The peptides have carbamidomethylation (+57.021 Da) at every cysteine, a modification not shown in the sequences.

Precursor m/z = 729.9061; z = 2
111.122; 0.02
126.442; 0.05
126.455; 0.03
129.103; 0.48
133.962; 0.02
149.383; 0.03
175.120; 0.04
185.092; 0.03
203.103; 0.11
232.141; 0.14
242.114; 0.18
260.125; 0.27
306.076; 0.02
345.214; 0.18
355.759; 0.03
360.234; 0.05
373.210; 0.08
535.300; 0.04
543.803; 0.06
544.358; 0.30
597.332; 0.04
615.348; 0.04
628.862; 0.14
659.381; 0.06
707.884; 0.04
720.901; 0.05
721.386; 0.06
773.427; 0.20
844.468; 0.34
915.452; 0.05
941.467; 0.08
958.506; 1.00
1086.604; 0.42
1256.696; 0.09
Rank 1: TTGLKNANDALKGR (99%)
Molecular formula: C60H107N21O21 | Precursor error: +1.8 ppm | Intensity explained: 83% | Bond coverage: 11 of 13 | Measured neutral mass: 1457.798 Da | Stretches of unproven order: A10-L11
What each peak is:
m/z 958.506: y9
m/z 1086.604: y10
m/z 844.468: y8
m/z 544.358: y5
m/z 260.125: b3
m/z 773.427: y7
m/z 242.114: b3-H2O
m/z 345.214: a4
m/z 232.141: y2
m/z 628.862: y12^2
m/z 203.103: b2
m/z 1256.696: y12
m/z 373.210: b4
m/z 543.803: y10^2
m/z 659.381: y6
m/z 721.386: p-NH3^2
m/z 915.452: b9
m/z 360.234: y3
m/z 720.901: p-H2O^2
m/z 615.348: b6
m/z 535.300: y10-NH3^2
m/z 175.120: y1
m/z 597.332: b6-H2O
m/z 185.092: b2-H2O

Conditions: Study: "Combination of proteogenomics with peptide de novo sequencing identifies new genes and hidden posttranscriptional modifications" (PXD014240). The material is from Sordaria macrospora. The sample: strain: R19027 (wild type); genotype: wild type; genome: PRJNA391581; material: mycelium; time: 7 days; medium: BMM liquid medium; method: trypsin digestion, pH 8. Proteolysis was carried out with trypsin.